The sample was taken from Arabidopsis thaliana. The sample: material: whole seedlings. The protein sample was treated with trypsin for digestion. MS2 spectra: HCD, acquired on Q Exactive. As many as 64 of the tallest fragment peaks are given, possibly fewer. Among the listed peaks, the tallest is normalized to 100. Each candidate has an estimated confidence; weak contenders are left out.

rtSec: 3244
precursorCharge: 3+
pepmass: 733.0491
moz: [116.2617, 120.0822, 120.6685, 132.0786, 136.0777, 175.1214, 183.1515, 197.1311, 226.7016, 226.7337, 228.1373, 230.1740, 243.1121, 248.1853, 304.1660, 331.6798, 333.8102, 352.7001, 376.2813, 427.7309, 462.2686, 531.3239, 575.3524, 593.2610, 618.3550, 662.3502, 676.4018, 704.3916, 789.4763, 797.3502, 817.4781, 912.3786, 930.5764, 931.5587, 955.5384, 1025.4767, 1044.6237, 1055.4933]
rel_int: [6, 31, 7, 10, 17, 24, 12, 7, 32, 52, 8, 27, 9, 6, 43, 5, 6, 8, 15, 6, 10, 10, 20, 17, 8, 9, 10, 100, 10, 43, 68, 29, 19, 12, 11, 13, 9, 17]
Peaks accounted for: 120.0822: imm. F, 175.1214: y1+, 228.1373: internal LN, 230.1740: whole tag, 243.1121: internal NQ, 304.1660: y2+, 462.2686: b2+, 575.3524: b3+, 593.2610: y5+, 676.4018: a4+, 704.3916: b4+, 789.4763: a5+, 797.3502: y7+, 817.4781: b5+, 912.3786: y8+, 930.5764: b6+, 1025.4767: y9+, 1044.6237: b7+
ID: (+229.16)-TMLELLNQLDGFSSDER (prob. 0.99)
Modified residues: a TMT 6/10/11-plex tag on the N-terminus | Molecular formula: C91[13C]4H154N23[15N]O33S | Precursor error: +14.5 ppm | Intensity explained: 66% | Residues the ladder does not order: T1-M2, G11-F12, S13-D15